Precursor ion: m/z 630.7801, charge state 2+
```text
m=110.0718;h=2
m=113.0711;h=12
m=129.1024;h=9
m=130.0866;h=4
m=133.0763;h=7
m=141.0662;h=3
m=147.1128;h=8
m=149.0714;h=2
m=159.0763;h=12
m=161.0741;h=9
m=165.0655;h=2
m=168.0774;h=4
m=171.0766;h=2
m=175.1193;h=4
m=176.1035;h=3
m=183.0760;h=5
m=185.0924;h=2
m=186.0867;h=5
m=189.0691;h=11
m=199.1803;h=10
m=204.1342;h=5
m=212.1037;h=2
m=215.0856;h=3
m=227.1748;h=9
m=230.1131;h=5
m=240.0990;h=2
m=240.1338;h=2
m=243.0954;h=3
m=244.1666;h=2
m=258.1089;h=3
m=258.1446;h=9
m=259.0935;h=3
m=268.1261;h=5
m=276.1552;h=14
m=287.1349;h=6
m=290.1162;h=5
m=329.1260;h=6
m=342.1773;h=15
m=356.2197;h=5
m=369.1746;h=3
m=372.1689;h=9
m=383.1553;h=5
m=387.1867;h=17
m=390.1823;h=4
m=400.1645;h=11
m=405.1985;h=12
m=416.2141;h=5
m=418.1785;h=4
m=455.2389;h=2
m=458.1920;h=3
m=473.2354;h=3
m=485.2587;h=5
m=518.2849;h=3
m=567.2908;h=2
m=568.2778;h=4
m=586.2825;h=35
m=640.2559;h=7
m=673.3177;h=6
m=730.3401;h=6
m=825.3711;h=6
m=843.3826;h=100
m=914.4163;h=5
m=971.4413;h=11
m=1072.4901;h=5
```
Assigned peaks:
- y9, 843.3826
- y6, 586.2825
- int TG, 159.0763
- y11, 971.4413
- b2, 189.0691
- b5-18, 400.1645
- y1-18, 129.1024
- a2, 161.0741
- y1, 147.1128
- y9-18, 825.3711
- b4-18, 329.1260
- y7, 673.3177
- y8, 730.3401
- b3, 290.1162
- y12, 1072.4901
- int TGA, 230.1131
- y2, 204.1342
- y10, 914.4163
- int P(+15.99)GPD, 383.1553
- y4, 416.2141
- y6-18, 568.2778
- a5, 390.1823
- b5, 418.1785
- y1-17, 130.0866
- int P(+15.99)GS, 258.1089
- int TG-18, 141.0662
- y5, 473.2354
- int P(+15.99)G, 171.0766
- int TGA-18, 212.1037
- int P(+15.99)GS-18, 240.0990
- int AP(+15.99), 185.0924
Interpretation: GMTGAP(+15.99)GSP(+15.99)GPDGK [fairly high, 90%]
Modified residues: oxidation on P6 and oxidation on P9
Molecular formula: C50H81N15O21S
Precursor error: +0.3 ppm
Bonds covered: 11 of 13
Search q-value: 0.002
Order not shown by the fragments: G1-M2, P11-D12

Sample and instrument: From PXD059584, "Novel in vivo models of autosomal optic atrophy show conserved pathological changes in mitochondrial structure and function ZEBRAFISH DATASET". The sample analysed here came from Danio rerio. The sample: material: larval heads. The sample was digested using trypsin. Instrument used: Q Exactive. Processing: isotope clusters collapsed and converted to charge 1; other peaks left as measured.